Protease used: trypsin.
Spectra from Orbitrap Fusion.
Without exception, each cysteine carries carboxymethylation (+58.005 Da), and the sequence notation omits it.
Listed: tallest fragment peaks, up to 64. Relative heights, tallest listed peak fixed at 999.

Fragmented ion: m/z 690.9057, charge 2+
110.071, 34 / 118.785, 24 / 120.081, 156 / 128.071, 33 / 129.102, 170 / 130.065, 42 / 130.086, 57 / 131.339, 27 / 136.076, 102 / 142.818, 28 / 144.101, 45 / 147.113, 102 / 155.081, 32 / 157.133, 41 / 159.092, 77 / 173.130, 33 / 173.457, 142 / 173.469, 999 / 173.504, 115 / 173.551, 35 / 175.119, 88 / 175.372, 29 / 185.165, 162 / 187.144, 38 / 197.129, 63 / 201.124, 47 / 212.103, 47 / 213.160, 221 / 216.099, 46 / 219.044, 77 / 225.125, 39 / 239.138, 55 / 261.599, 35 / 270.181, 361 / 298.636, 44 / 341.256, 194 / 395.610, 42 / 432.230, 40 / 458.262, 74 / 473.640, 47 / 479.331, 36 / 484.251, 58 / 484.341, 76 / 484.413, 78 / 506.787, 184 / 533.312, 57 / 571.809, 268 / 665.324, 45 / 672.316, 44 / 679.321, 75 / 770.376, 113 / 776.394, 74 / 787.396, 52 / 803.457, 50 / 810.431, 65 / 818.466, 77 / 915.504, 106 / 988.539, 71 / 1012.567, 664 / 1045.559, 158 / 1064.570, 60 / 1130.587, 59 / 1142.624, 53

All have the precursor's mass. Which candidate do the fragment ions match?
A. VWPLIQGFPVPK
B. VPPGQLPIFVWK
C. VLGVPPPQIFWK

Pick C, VLGVPPPQIFWK.

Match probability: 99%
Peaks accounted for:
147.11  y1
818.47  y6
915.50  y7
458.26  y7++
1012.57  y8
506.79  y8++
213.16  b2
270.18  b3
129.10  y1-H2O
130.09  y1-NH3
185.17  a2
533.31  internal PPPQI
120.08  imm(F)
159.09  imm(W)